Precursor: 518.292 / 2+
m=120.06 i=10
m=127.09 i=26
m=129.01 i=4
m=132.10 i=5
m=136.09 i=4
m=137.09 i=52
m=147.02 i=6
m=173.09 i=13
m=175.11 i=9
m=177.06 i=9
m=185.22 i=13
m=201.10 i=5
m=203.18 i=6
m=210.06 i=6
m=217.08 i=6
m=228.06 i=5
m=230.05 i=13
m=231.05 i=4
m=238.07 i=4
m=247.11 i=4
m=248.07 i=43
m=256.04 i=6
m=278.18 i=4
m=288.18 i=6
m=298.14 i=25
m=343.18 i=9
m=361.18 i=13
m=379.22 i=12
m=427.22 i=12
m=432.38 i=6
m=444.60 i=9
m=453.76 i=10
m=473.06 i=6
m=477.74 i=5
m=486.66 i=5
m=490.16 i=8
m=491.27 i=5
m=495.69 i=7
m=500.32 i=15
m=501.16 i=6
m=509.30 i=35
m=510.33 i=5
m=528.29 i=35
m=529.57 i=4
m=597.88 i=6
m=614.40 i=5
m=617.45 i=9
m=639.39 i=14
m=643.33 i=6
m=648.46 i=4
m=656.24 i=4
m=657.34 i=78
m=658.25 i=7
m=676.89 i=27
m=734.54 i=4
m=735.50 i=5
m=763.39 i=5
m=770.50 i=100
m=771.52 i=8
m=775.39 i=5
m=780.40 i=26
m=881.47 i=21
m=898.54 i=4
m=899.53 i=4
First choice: EK[+8.0142]IETELR[+10.0083] (prob. 0.99)
Formula: C31[13C]12H76N6[15N]6O16
Backbone bonds with an ion: 7 of 7
Neutral mass: 1034.569 Da
Residues the ladder does not order: none
Matched peaks: 185.22 (y_1) | 238.07 (a_2) | 248.07 (b_2-H2O) | 298.14 (y_2) | 361.18 (b_3-H2O) | 379.22 (b_3) | 427.22 (y_3) | 453.76 (y_7^2) | 509.30 (precursor-H2O^2) | 528.29 (y_4) | 639.39 (y_5-H2O) | 657.34 (y_5) | 658.25 (y_5 13C) | 770.50 (y_6) | 771.52 (y_6 13C)

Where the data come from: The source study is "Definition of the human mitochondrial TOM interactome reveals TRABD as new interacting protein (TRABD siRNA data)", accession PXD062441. Material from Homo sapiens was analysed. The study maps the human mitochondrial TOM complex interactome and identifies TRABD as a new interactor. In this dataset, HEK293 cells were treated with TRABD siRNA or non-targeting siRNA, SILAC labelled, and lysates were mixed to measure the effect of TRABD knockdown on the cellular proteome, in four biological replicates with a label switch. Sample details: strain: HEK293 Flp-In T-REx; material: whole cell lysate; medium: SILAC DMEM high glucose with 10% dialyzed FBS; time: 72 h after siRNA transfection; silac mix: TRABD siRNA versus non-targeting siRNA. Cleaved with trypsin. Peptides were fragmented with HCD and the spectra were recorded on Orbitrap Ascend. Low-resolution MS/MS; allow 0.5 m/z on fragment masses.